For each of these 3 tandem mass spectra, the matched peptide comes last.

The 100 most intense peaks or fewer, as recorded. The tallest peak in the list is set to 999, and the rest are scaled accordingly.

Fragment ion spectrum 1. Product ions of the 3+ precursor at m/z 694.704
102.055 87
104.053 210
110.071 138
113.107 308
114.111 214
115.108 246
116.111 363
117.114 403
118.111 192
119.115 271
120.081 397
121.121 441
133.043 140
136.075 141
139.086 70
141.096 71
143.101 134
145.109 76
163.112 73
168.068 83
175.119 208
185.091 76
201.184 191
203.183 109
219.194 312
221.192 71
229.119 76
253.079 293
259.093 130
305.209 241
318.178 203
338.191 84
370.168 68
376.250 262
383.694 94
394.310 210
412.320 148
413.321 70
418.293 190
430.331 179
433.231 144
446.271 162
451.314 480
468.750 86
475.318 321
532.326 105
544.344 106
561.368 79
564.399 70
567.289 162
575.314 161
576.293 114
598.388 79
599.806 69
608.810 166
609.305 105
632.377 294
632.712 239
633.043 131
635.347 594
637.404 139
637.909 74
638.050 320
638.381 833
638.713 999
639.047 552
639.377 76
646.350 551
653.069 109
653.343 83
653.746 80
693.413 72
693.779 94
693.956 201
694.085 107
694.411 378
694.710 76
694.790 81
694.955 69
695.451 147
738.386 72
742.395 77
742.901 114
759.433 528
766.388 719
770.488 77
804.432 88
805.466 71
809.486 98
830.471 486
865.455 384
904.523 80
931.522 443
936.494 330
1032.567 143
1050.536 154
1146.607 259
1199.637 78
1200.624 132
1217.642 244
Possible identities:
- [iTRAQ8plex]-AVC[Carbamidomethyl]MVANTTAIAEALSR - 99%
Explained peaks: Imm-E (102.055), Imm-M (104.053), tag reporter (113.107), tag reporter (114.111), tag reporter (115.108), tag reporter (116.111), tag reporter (117.114), tag reporter (118.111), tag reporter (119.115), tag reporter (121.121), Imm-C(cam) (133.043), y1 (175.119), b1 (376.250), y4 (446.271), b2 (475.318), y5 (575.314), b3 (635.347), y6 (646.350), y7 (759.433), b4 (766.388), y8 (830.471), b5 (865.455), y9 (931.522), b6 (936.494), y10 (1032.567), b7 (1050.536), y11 (1146.607), y12-H2O (1199.637), y12-NH3 (1200.624), y12 (1217.642)

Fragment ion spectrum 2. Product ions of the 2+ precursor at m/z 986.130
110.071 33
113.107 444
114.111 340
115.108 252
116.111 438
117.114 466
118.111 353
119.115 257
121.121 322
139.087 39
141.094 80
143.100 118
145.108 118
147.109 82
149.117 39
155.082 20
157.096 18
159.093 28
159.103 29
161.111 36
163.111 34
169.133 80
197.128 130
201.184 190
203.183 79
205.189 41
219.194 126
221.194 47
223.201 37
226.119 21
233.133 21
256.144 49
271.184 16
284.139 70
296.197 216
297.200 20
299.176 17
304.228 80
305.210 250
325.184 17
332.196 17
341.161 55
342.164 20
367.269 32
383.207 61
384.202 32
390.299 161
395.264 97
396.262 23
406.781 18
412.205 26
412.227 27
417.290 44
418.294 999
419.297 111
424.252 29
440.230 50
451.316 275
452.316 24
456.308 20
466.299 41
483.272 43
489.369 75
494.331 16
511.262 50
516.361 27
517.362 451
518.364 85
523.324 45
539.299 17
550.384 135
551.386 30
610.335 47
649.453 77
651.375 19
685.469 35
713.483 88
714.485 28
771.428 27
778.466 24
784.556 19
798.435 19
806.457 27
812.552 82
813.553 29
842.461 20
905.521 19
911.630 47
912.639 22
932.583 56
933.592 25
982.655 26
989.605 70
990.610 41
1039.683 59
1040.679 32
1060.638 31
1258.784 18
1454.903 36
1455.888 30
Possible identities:
- [iTRAQ8plex]-IVPVVVAGPWVVK[iTRAQ8plex] - 99%
Explained peaks: tag reporter (113.107), tag reporter (114.111), tag reporter (115.108), tag reporter (116.111), tag reporter (117.114), tag reporter (118.111), tag reporter (119.115), tag reporter (121.121), internal-GP (155.082), Imm-W (159.093), internal-VP-CO (169.133), internal-VP (197.128), internal-AGP (226.119), internal-PW-CO (256.144), internal-PW (284.139), internal-VPV (296.197), internal-VPV isotope (297.200), whole tag (305.210), internal-VAGP (325.184), internal-GPW (341.161), internal-GPW isotope (342.164), internal-PWV (383.207), a1 (390.299), internal-VPVV (395.264), b1 (418.294), b1 isotope (419.297), internal-GPWV (440.230), y1 (451.316), y1 isotope (452.316), internal-PVVVA (466.299), a2 (489.369), b2 (517.362), b2 isotope (518.364), internal-PVVVAG (523.324), y2 (550.384), y2 isotope (551.386), y3 (649.453), b4 (713.483), b4 isotope (714.485), a5 (784.556), b5 (812.552), b5 isotope (813.553), y5 (932.583), y5 isotope (933.592), b7 (982.655), y6 (989.605), y6 isotope (990.610), b8 (1039.683), b8 isotope (1040.679), y7 (1060.638), y9 (1258.784), y11 (1454.903)

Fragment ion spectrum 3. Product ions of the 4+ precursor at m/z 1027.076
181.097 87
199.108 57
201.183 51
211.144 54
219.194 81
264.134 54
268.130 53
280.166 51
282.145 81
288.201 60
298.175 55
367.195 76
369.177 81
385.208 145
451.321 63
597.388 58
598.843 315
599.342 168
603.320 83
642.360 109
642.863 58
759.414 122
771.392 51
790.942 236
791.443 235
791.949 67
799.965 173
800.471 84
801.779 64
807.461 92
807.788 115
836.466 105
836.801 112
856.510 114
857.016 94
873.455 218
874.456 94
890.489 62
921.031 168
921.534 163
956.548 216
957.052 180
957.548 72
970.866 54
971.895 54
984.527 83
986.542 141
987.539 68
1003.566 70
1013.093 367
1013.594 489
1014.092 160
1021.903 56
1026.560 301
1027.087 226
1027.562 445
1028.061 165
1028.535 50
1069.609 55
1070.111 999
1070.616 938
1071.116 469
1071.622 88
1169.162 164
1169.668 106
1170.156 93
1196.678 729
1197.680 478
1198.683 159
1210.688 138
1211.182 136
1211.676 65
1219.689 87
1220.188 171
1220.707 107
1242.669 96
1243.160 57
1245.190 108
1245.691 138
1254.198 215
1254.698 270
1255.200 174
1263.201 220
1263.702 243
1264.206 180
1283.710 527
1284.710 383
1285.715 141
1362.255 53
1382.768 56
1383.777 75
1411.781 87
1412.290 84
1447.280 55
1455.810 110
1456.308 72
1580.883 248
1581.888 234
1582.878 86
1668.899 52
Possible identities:
- [iTRAQ8plex]-SAINEALYK[iTRAQ8plex]LEALNPTTSPTVSPLLNGVWELR - 99%
Explained peaks: internal-PT-H2O (181.097), internal-PT (199.108), internal-PL (211.144), internal-PTV-H2O (280.166), y2 (288.201), internal-PTV (298.175), internal-SPTV (385.208), y10++ (598.843), y10++ isotope (599.342), y4 (603.320), y11++ (642.360), y11++ isotope (642.863), y6 (759.414), y14++ (790.942), y14++ isotope (791.443), y14++ 2nd isotope (791.949), b9++ (799.965), b9++ isotope (800.471), b10++ (856.510), b10++ isotope (857.016), y7 (873.455), y7 isotope (874.456), b6 (890.489), b11++ (921.031), b11++ isotope (921.534), b12++ (956.548), b12++ isotope (957.052), b12++ 2nd isotope (957.548), y8 (986.542), y8 isotope (987.539), b7 (1003.566), b13++ (1013.093), b13++ isotope (1013.594), b13++ 2nd isotope (1014.092), b14++ (1070.111), b14++ isotope (1070.616), b14++ 2nd isotope (1071.116), b14++ 3rd isotope (1071.622), b16++ (1169.162), b16++ isotope (1169.668), y10 (1196.678), y10 isotope (1197.680), y10 2nd isotope (1198.683), b17-H2O++ (1210.688), b17-H2O++ isotope (1211.182), b17-H2O++ 2nd isotope (1211.676), b17++ (1219.689), b17++ isotope (1220.188), y23-H2O++ (1245.190), y23-H2O++ isotope (1245.691), y23++ (1254.198), y23++ isotope (1254.698), y23++ 2nd isotope (1255.200), b18++ (1263.201), b18++ isotope (1263.702), b18++ 2nd isotope (1264.206), y11 (1283.710), y11 isotope (1284.710), y11 2nd isotope (1285.715), b20++ (1362.255), y12 (1382.768), y12 isotope (1383.777), b21++ (1411.781), b21++ isotope (1412.290), y14 (1580.883), y14 isotope (1581.888), y14 2nd isotope (1582.878)

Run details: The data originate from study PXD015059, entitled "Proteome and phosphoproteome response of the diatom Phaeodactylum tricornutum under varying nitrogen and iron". Sample: Phaeodactylum tricornutum. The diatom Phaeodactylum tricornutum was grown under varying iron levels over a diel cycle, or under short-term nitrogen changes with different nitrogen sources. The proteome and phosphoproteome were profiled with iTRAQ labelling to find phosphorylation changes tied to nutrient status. Trypsin digestion, iTRAQ 8-plex labelling, fractionation, IMAC phosphopeptide enrichment for phospho runs, LC-MS/MS on LTQ Orbitrap Velos or Velos Pro. Sample conditions: material: cells. The proteins had been digested by trypsin. Acquisition was done on LTQ Orbitrap Velos.